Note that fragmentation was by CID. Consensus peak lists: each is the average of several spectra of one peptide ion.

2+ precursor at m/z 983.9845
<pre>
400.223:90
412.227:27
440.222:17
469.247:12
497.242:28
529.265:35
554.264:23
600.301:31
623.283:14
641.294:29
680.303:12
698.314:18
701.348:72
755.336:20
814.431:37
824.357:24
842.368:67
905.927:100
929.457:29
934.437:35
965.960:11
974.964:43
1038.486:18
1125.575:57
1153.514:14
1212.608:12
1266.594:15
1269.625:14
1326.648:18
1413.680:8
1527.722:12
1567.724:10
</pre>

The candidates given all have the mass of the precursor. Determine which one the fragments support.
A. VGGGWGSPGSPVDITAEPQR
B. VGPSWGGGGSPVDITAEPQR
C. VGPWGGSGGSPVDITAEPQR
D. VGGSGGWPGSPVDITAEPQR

C

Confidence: secure, 99%
Interpreted peaks:
400.223: y3
412.227: a4
440.222: b4
469.247: a5
497.242: b5
529.265: y4
554.264: b6
600.301: y5
623.283: b7-H2O
641.294: b7
680.303: b8-H2O
698.314: b8
701.348: y6
755.336: b9
814.431: y7
824.357: b10-H2O
842.368: b10
905.927: y18(2+)
929.457: y8
934.437: y19(2+)
974.964: precursor-H2O(2+)
1038.486: b12
1125.575: y10
1153.514: b13
1212.608: y11
1266.594: b14
1269.625: y12
1326.648: y13
1413.680: y14
1527.722: y16
1567.724: b17